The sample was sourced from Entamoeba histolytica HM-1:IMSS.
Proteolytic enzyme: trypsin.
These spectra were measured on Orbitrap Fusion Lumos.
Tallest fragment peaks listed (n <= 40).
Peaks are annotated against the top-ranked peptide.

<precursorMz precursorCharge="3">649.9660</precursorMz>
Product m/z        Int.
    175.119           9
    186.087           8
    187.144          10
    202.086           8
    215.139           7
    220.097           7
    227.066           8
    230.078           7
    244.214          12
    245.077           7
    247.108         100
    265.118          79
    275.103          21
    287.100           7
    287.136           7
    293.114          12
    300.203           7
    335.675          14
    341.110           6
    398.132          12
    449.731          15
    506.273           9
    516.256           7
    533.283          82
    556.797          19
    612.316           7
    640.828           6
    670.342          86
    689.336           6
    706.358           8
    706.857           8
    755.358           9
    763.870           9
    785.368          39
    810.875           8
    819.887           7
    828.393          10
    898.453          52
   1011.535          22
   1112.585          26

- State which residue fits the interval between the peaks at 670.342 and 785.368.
  The difference is 115.026, which corresponds to aspartate (D), residue mass 115.027.

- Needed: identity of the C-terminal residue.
  Arginine, written R.

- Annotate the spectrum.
  175.12 = y1+, 186.09 = int(GQ), 187.14 = int(TI-CO), 215.14 = int(TI), 227.07 = int(ED-H2O), 230.08 = int(DN), 245.08 = int(ED), 265.12 = a2+, 275.10 = b2-H2O+, 287.10 = int(DNG), 287.14 = int(GQT), 293.11 = b2+, 335.68 = y5++, 449.73 = y7++, 506.27 = y8++, 516.26 = y4-NH3+, 533.28 = y4+, 556.80 = y9++, 612.32 = y10-NH3++, 640.83 = y11-NH3++, 670.34 = y5+, 706.36 = y12++, 706.86 = y12++ 13C, 755.36 = y13-NH3++, 763.87 = y13++, 785.37 = y6+, 819.89 = y14-NH3++, 828.39 = y14++, 898.45 = y7+, 1011.54 = y8+, 1112.59 = y9+

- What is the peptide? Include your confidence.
  EYEDNGQTIIDHPNFR
Assignment confidence: 99%